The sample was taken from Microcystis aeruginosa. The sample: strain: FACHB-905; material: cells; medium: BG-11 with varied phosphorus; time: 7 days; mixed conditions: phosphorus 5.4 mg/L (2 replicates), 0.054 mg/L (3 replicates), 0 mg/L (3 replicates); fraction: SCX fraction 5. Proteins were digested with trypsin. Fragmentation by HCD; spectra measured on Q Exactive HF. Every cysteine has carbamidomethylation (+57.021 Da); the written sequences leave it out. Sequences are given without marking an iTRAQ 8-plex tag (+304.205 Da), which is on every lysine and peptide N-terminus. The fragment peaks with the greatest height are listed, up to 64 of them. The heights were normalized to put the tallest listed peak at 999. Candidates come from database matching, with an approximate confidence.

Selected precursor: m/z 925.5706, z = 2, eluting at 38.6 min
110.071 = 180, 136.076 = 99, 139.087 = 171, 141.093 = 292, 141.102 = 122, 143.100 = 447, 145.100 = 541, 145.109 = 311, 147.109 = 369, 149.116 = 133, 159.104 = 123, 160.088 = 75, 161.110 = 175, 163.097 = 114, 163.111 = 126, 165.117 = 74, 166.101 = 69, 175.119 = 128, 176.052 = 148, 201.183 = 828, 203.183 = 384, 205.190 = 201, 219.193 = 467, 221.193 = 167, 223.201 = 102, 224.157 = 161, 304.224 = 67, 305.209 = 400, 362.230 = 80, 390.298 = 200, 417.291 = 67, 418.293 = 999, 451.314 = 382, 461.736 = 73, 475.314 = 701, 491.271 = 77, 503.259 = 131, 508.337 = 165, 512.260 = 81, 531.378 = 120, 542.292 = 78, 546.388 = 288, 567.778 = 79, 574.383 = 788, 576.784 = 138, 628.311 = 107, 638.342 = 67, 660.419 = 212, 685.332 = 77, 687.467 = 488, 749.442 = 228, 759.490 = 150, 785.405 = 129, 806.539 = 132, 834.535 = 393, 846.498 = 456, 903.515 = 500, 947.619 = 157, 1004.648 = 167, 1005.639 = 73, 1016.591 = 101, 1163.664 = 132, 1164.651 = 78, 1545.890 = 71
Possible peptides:
1. IGVIFLGPPGSGK - very high, 99%
PTMs: only the fixed ones | Formula: C73[13C]14H144N20[15N]2O21 | Monoisotopic mass: 1849.1287 Da | Mass error: -1.1 ppm | Backbone bonds with an ion: 10 of 12 | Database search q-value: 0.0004 | Protein: Adenylate kinase (adk, B0JHY4) | Taxon: Microcystis aeruginosa | Precursor neutral mass: 1849.127 Da | Order not fixed by the main ion series: P9-S11
Annotated peaks:
  305.209 whole tag
  390.298 a1
  418.293 b1
  451.314 y1
  475.314 b2
  508.337 y2
  546.388 a3
  574.383 b3
  687.467 b4
  749.442 y5
  806.539 a5
  834.535 b5
  846.498 y6
  903.515 y7
  947.619 b6
  1004.648 b7
  1016.591 y8
  1163.664 y9